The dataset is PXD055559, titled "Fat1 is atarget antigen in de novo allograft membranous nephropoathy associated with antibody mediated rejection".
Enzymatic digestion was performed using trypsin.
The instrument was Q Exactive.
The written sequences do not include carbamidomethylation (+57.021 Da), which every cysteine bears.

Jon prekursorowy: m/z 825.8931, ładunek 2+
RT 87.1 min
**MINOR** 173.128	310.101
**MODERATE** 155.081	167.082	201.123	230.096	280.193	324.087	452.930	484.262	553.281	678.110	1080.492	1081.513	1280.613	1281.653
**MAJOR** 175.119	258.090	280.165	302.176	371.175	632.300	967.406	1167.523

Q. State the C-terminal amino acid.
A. Residue: arginine (R).

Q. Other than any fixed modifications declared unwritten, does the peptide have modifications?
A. Yes, record an acetaldehyde adduct on the N-terminus.

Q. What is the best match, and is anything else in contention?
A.
  (+26)-ACLISLGYDVENDR, 90%

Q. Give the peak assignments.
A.
mz,ion
173.13,internal-IS-CO
175.12,y1
201.12,internal-IS
230.10,a2
258.09,b2
371.18,b3
484.26,b4
553.28,b5-H2O
632.30,y5
967.41,y8
1080.49,y9
1167.52,y10
1280.61,y11

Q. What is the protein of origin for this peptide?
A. Alpha-actinin-4 (ACTN4, O43707), residues 792 to 805.

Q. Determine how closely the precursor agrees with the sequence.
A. Theoretical m/z 825.8932; mass error -0.2 ppm.

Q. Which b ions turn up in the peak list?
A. b2, b3 and b4.